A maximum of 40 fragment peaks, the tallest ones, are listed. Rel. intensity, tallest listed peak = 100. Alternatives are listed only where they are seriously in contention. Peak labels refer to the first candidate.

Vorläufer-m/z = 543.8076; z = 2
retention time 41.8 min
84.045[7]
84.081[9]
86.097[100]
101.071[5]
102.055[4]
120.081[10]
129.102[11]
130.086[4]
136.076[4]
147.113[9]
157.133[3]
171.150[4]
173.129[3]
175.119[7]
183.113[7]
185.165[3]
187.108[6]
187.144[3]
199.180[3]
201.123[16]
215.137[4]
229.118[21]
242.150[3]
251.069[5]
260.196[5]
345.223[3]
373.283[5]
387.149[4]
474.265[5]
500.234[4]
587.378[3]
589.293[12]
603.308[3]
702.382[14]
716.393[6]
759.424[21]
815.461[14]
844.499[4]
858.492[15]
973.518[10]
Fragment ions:
- 84.081: K-17 immonium
- 86.097: L/I immonium
- 129.102: y1-18
- 130.086: y1-17
- 147.113: y1
- 201.123: a2
- 229.118: b2
- 260.196: y2
- 373.283: y3
- 387.149: internal DVGD
- 500.234: b5
- 587.378: y5
- 759.424: y7
- 858.492: y8
- 973.518: y9
Proposed peptides:
* LDVGDDVLLK	99%
Modified residues: none | Elemental formula: C48H83N11O17 | Calculated mass: 1085.5968 Da | Explained intensity: 62% | Bond coverage: 7 of 9 | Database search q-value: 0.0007 | Termini: one end was not made by the enzyme | Order taken from the database: G4-D5, D6-V7

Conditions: The peptides come from proteins digested with trypsin. Data were collected with HCD fragmentation on Orbitrap Fusion.